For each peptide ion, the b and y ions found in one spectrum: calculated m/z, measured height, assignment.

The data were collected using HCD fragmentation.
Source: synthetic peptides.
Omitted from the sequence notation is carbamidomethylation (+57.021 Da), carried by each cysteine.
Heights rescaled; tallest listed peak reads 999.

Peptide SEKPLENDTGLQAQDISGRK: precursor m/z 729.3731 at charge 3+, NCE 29
147.113 29 y1 | 217.082 29 b2 | 345.177 29 b3 | 360.235 29 y3 | 437.741 59 y8 2+ | 447.267 118 y4
560.352 118 y5 | 637.347 59 y12 2+ | 675.378 118 y6 | 692.341 29 b13 2+ | 751.882 59 y14 2+ | 803.437 176 y7
816.403 88 y15 2+ | 872.945 59 y16 2+ | 874.474 176 y8 | 921.471 999 y17 2+ | 985.519 59 y18 2+ | 1002.533 118 y9
1071.495 88 b10 | 1184.579 59 b11

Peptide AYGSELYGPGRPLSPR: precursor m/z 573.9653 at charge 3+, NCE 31
175.119 10 y1 | 235.108 70 b2 | 292.129 20 b3 | 440.262 30 y8 2+ | 468.772 100 y9 2+ | 550.304 160 y10 2+
569.341 30 y5 | 606.846 150 y11 2+ | 671.367 110 y12 2+ | 714.883 150 y13 2+ | 743.394 999 y14 2+ | 824.926 60 y15 2+

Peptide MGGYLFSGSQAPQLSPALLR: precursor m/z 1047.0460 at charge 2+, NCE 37
175.119 170 y1 | 189.069 70 b2 | 246.091 260 b3 | 288.203 50 y2 | 401.287 40 y3 | 409.154 110 b4
522.238 40 b5 | 569.377 310 y5 | 656.409 250 y6 | 669.307 10 b6 | 769.493 80 y7 | 897.552 40 y8
994.604 999 y9 | 1065.641 390 y10 | 1193.700 120 y11 | 1280.732 150 y12 | 1337.754 340 y13 | 1424.786 509 y14
1571.854 270 y15 | 1684.938 40 y16

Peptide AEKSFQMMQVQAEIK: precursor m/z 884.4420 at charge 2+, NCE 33
147.113 659 y1 | 201.087 320 b2 | 260.197 879 y2 | 329.182 320 b3 | 389.239 280 y3 | 416.214 699 b4
460.277 639 y4 | 563.282 300 b5 | 588.335 659 y5 | 590.778 80 b10 2+ | 654.807 60 b11 2+ | 676.839 20 y11 2+
687.404 480 y6 | 690.326 120 b12 2+ | 691.341 280 b6 | 754.847 60 b13 2+ | 784.402 839 y13 2+ | 815.462 440 y7
822.381 320 b7 | 848.923 80 y14 2+ | 946.503 719 y8 | 953.422 180 b8 | 1077.543 999 y9 | 1081.480 200 b9
1180.549 280 b10 | 1205.602 619 y10 | 1308.608 200 b11 | 1352.670 619 y11 | 1379.645 100 b12 | 1439.702 839 y12
1508.687 200 b13 | 1567.797 60 y13 | 1621.771 40 b14

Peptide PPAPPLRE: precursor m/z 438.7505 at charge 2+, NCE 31
195.113 100 b2 | 257.653 20 y4 2+ | 266.150 90 b3 | 306.179 999 y5 2+ | 341.698 10 y6 2+ | 363.203 20 b4
365.224 10 b7 2+ | 390.224 220 y7 2+ | 514.298 250 y4 | 611.351 809 y5 | 682.388 370 y6 | 779.441 869 y7

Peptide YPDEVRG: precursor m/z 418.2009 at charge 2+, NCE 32
232.140 30 y2 | 261.123 30 b2 | 331.209 240 y3 | 336.669 729 y6 2+ | 460.251 400 y4 | 575.278 999 y5
672.331 779 y6

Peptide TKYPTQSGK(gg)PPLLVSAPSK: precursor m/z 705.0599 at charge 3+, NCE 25
147.113 40 y1 | 230.150 200 b2 | 234.145 10 y2 | 331.198 100 y3 | 393.213 190 b3 | 402.235 30 y4
456.282 60 y9 2+ | 489.267 100 y5 | 490.266 20 b4 | 504.808 999 y10 2+ | 553.285 260 b9 2+ | 588.335 180 y6
591.314 30 b5 | 601.812 60 b10 2+ | 625.877 20 y11 2+ | 650.338 20 b11 2+ | 701.419 230 y7 | 706.880 150 b12 2+
719.372 50 b6 | 763.422 70 b13 2+ | 806.404 30 b7 | 812.457 30 y15 2+ | 812.956 50 b14 2+ | 814.503 30 y8
860.983 300 y16 2+ | 863.426 30 b8 | 911.556 210 y9 | 940.517 20 b17 2+ | 942.515 460 y17 2+ | 1008.609 649 y10
1105.564 320 b9

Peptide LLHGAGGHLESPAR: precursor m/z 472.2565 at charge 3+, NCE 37
172.108 20 y3 2+ | 175.119 340 y1 | 227.175 30 b2 | 246.156 20 y2 | 343.209 230 y3 | 364.234 120 b3
372.201 70 b8 2+ | 405.217 180 y7 2+ | 421.256 30 b4 | 430.241 829 y4 | 433.728 50 y8 2+ | 462.238 130 y9 2+
492.293 20 b5 | 497.757 70 y10 2+ | 526.268 390 y11 2+ | 559.283 999 y5 | 594.797 150 y12 2+ | 606.336 120 b7
672.367 739 y6 | 743.395 40 b8 | 809.426 70 y7 | 866.448 40 y8 | 923.469 110 y9 | 994.506 100 y10
1051.528 170 y11

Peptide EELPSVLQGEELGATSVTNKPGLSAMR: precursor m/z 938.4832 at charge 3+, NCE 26
175.119 109 y1 | 259.092 999 b2 | 372.177 195 b3 | 430.245 43 y8 2+ | 464.229 87 y4 | 630.840 22 y12 2+
655.330 87 b6 | 681.364 43 y13 2+ | 731.387 630 y7 | 745.393 174 y15 2+ | 768.414 43 b7 | 801.935 152 y16 2+
859.482 87 y8 | 866.457 65 y17 2+ | 896.472 65 b8 | 930.978 130 y18 2+ | 953.494 43 b9 | 959.489 543 y19 2+
973.525 87 y9 | 1023.518 391 y20 2+ | 1074.572 174 y10 | 1080.060 608 y21 2+ | 1090.558 43 b21 2+ | 1129.594 130 y22 2+
1173.110 109 y23 2+ | 1221.636 695 y24 2+ | 1260.673 87 y12 | 1278.178 43 y25 2+ | 1361.721 65 y13 | 1432.758 43 y14
1489.779 87 y15 | 1602.863 43 y16

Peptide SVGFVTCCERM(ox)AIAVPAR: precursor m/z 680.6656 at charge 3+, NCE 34
172.108 86 y3 2+ | 175.119 771 y1 | 187.108 856 b2 | 244.129 657 b3 | 343.209 457 y3 | 391.198 171 b4
442.277 143 y4 | 500.790 143 y9 2+ | 513.314 485 y5 | 565.311 86 y10 2+ | 591.314 86 b6 | 626.398 114 y6
645.326 257 y11 2+ | 725.342 342 y12 2+ | 775.865 999 y13 2+ | 825.400 657 y14 2+ | 844.471 57 y8 | 898.934 171 y15 2+
927.445 913 y16 2+

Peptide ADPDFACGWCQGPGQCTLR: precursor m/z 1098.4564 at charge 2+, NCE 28
175.119 80 y1 | 187.071 10 b2 | 288.203 20 y2 | 389.251 70 y3 | 399.151 10 b4 | 546.219 180 b5
549.281 140 y4 | 617.257 210 b6 | 677.340 40 y5 | 734.361 20 y6 | 777.287 180 b7 | 790.332 90 y13 2+
825.850 70 y14 2+ | 831.414 250 y7 | 834.309 120 b8 | 888.436 539 y8 | 899.385 90 y15 2+ | 1005.424 999 y17 2+
1016.494 210 y9 | 1020.388 180 b9 | 1062.938 20 y18 2+ | 1176.525 420 y10 | 1180.419 80 b10 | 1308.477 60 b11
1362.604 80 y11 | 1365.499 40 b12 | 1419.626 230 y12 | 1579.656 160 y13 | 1650.693 70 y14

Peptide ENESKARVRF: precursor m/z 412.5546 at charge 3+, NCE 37
166.086 100 y1 | 244.093 70 b2 | 289.182 50 y4 2+ | 322.187 70 y2 | 324.701 370 y5 2+ | 388.748 340 y6 2+
421.256 190 y3 | 432.264 999 y7 2+ | 496.785 779 y8 2+ | 553.807 330 y9 2+